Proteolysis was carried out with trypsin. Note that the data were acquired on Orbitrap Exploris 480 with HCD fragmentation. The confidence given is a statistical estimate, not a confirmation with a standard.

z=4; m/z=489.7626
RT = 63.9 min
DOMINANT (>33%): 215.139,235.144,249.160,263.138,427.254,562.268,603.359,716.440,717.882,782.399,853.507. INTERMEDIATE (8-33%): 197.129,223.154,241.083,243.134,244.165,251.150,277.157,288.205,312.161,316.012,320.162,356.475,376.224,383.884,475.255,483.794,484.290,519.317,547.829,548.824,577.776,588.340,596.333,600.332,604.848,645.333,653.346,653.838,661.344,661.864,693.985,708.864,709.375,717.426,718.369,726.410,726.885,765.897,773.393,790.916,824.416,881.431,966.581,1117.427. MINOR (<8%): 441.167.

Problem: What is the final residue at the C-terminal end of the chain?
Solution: Lysine, symbol K.

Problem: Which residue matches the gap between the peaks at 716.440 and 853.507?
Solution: The gap comes to 137.067. The residue that fits is histidine (H), residue mass 137.059.

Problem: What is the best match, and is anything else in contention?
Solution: VYLEENNGALHISNVRK
ID confidence: very strong, 99%
Alternatives: nothing close

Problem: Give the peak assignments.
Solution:
- 603.36: y5
- 716.44: y6 +I
- 853.51: y7 +H
- 427.25: y7(2+)
- 966.58: y8 +L
- 483.79: y8(2+)
- 519.32: y9(2+) +A
- 547.83: y10(2+) +G
- 604.85: y11(2+) +N
- 661.86: y12(2+) +N
- 790.92: y14(2+) +EE
- 263.14: b2 +VY
- 376.22: b3 +L
- 596.33: y11-NH3(2+)
- 653.35: y12-NH3(2+)
- 717.88: y13-NH3(2+)
- 782.40: y14-NH3(2+)
- 235.14: a2
- 215.14: internal LE-CO
- 223.15: internal LH-CO
- 243.13: internal LE
- 249.16: internal YL-CO
- 251.15: internal LH
- 277.16: internal YL

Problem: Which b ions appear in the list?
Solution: b2 and b3.

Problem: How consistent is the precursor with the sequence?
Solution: Theoretical m/z = 489.7629, thus error = -0.6 ppm.

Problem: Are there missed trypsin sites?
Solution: Yes, 1; the enzyme did not cut after R16.

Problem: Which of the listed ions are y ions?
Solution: y5, y6, y7, y8, y9, y10, y11, y12 and y14.